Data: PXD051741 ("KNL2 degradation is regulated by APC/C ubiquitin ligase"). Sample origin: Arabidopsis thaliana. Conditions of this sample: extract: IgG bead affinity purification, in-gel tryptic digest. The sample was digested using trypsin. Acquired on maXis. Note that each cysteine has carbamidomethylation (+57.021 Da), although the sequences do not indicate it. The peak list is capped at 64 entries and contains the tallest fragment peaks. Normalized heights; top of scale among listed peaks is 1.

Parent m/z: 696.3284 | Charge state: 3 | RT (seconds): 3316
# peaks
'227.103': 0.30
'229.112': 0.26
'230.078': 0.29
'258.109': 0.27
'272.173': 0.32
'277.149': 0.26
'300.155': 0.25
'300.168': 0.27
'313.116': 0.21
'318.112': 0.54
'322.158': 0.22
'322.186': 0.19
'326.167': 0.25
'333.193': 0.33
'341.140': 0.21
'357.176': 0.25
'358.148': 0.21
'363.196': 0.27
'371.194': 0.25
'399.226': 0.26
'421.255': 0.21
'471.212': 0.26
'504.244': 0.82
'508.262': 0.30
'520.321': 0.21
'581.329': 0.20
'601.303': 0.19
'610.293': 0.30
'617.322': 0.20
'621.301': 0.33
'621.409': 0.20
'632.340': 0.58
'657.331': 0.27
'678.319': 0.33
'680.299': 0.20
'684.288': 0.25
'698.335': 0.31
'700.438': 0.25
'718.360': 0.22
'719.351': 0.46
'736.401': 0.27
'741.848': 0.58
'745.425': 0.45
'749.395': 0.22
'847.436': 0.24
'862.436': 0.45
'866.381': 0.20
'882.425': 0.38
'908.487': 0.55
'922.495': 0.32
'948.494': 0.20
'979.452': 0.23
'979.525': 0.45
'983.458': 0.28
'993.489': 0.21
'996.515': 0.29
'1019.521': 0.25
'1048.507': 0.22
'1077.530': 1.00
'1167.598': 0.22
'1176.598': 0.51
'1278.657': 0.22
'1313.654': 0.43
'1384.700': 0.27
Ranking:
#1 VADPVVSFCETVVESSSM(ox)K (0.60)
#2 none of these (0.40)
Neutral mass: 2085.963 Da
Fragment matches: 581.33 (b6) | 684.29 (y6) | 882.43 (y8) | 983.46 (y9)